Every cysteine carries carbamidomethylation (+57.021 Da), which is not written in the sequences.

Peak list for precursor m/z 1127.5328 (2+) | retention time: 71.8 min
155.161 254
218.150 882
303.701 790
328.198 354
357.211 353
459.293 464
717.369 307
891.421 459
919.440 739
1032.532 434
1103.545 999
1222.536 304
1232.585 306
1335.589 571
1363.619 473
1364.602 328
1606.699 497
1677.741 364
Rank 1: KVEGYANEMEALSDEELQAK
Confidence: firm, 99%
Calculated mass: 2253.0471 Da | Bond coverage: 11 of 19 | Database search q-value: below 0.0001 | Protein match: Protein translocase subunit SecA (secA, Q8DSF0) | Protein positions: 25-44 | Organism: Streptococcus mutans
Labelled peaks:
1103.545,y10
218.150,y2
919.440,y8
1606.699,y14
1363.619,y12
459.293,y4
891.421,b8
1032.532,y9
1677.741,y15
328.198,y3-H2O
357.211,b3
717.369,y6
1232.585,y11
1222.536,b11

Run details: Biological source: Streptococcus mutans serotype C. The sample: material: cytoplasmic membrane; medium: Terleckyj defined medium; genotype: srtA deletion. The digesting enzyme was trypsin. Instrument: Q Exactive HF.